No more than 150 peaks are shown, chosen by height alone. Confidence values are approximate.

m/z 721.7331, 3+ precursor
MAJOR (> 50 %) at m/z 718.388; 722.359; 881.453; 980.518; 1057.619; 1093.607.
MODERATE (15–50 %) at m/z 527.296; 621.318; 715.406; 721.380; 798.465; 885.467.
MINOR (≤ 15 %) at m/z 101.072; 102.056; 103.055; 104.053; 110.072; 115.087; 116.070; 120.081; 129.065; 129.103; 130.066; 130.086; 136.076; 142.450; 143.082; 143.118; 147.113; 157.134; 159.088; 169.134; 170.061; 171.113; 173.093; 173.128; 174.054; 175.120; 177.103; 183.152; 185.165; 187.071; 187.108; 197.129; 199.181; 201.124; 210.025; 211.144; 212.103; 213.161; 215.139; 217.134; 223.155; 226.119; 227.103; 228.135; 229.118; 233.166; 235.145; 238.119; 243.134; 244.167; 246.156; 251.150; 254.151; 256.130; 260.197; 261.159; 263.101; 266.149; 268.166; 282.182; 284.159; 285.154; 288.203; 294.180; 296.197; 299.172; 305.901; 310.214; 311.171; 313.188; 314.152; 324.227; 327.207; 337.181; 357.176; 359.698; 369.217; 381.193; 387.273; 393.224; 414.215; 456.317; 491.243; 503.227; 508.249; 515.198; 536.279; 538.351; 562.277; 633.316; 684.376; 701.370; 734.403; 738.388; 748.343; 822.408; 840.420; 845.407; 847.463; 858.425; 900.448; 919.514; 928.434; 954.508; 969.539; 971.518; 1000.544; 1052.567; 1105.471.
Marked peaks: {"101.072": "internal-AG-CO", "120.081": "imm(F)", "129.065": "internal-AG", "136.076": "imm(Y)", "143.118": "a2", "171.113": "b2", "173.128": "internal-SL-CO", "175.120": "y1", "185.165": "internal-LV-CO", "201.124": "internal-SL", "211.144": "internal-PL", "213.161": "internal-LV", "228.135": "internal-GGL", "229.118": "internal-LD", "246.156": "y2", "263.101": "internal-DF", "299.172": "internal-GGLA", "311.171": "y5²⁺", "313.188": "internal-LAGA", "359.698": "y6²⁺", "393.224": "y3", "508.249": "y4", "684.376": "b9", "701.370": "y6-NH3", "718.388": "y6", "840.420": "b11-H2O", "858.425": "b11", "881.453": "y7", "971.518": "b12", "980.518": "y8", "1052.567": "b13-H2O", "1093.607": "y9"}
Sequence: VASGGLAGASSLVIVYPLDFAR 0.99
Molecular formula: C99H159N25O29; Error: +1.8 ppm; Matched intensity: 44%; Cleavages seen: 13 of 21; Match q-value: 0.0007; Precursor neutral mass: 2162.177 Da

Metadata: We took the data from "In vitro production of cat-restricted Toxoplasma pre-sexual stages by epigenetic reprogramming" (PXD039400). Species listed for the study: Homo sapiens and Toxoplasma gondii RH. The sample: strain: RH AP2XII-1 mAID / AP2XI-2 mAID; material: infected human foreskin fibroblast cells; genotype: AP2XII-1 and AP2XI-2 conditional double knockdown (auxin-inducible degron); treatment: indole-3-acetic acid (AP2 depletion); time: 48 h; medium: DMEM with 10% fetal bovine serum. Proteolytic enzyme: trypsin. Instrument = Q Exactive HF.